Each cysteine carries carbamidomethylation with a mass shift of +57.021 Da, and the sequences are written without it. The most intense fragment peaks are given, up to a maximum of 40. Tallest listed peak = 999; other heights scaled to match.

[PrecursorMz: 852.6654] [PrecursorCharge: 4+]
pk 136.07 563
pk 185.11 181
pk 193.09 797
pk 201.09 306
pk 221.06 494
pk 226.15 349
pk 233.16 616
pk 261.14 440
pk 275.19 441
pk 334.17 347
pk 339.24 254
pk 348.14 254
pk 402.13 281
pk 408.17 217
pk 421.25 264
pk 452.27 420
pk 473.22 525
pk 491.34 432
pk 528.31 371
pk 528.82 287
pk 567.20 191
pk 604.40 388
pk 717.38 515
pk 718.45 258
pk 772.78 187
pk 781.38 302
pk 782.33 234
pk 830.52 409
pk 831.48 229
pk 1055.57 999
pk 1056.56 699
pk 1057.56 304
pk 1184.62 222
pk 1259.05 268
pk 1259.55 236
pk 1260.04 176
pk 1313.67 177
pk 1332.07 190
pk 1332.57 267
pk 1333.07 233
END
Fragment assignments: y2+ (275.19) | y4+ (491.34) | y5+ (604.40) | y6+ (717.38) | y7+ (830.52) | y9+ (1055.57) | y9++ (528.31) | y10+ (1184.62) | y11+ (1313.67) | b2+ (221.06) | b3+ (334.17) | b4+ (421.25) | y4-H2O+ (473.22) | a2+ (193.09) | imm(Y) (136.07) | y6+ M+1 (718.45) | y7+ M+1 (831.48) | y9+ M+1 (1056.56)
Candidate peptides:
1. GYISPYFATDM[Oxidation]ERM[Oxidation]EASLEEPQILITDKK - 90%
Modifications: oxidation on M11 and oxidation on M14
Molecular formula: C150H235N35O51S2
Theoretical neutral mass: 3406.6313 Da
Bond coverage: 11 of 28
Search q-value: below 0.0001
Organism: Trichodesmium erythraeum
Observed mass: 3406.632 Da
Order not fixed by the main ion series: G1-Y2, P5-L18, P21-Q22, T26-D27

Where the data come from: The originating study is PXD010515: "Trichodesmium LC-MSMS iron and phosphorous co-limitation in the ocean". Biological source: Trichodesmium erythraeum IMS101. Conditions of this sample: strain: IMS101. The proteins had been digested by trypsin. What were the spectra measured on? Orbitrap Fusion. Low-resolution MS/MS; allow 0.5 m/z on fragment masses.